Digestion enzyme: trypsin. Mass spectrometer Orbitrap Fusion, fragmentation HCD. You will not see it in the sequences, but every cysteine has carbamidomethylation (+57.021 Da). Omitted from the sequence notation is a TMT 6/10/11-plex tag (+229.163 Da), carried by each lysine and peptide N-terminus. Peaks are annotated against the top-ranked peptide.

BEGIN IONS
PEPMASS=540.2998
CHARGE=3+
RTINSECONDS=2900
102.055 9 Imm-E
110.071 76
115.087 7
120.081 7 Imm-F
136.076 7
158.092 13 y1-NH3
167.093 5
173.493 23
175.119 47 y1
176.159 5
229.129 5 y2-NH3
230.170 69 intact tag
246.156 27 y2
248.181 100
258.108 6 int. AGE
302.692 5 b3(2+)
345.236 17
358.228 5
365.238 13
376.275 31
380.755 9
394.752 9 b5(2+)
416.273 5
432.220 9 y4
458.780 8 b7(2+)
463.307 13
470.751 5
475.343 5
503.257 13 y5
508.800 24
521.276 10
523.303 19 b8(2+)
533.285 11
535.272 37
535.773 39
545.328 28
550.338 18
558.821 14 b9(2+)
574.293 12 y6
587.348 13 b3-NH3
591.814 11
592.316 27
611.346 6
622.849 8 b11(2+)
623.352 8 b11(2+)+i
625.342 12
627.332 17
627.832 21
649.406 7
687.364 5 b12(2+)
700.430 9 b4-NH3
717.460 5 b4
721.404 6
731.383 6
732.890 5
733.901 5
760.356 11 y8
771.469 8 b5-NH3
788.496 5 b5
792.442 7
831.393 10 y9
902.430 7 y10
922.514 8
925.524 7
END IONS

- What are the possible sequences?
  RFALAAGEAAGEAR [0.99]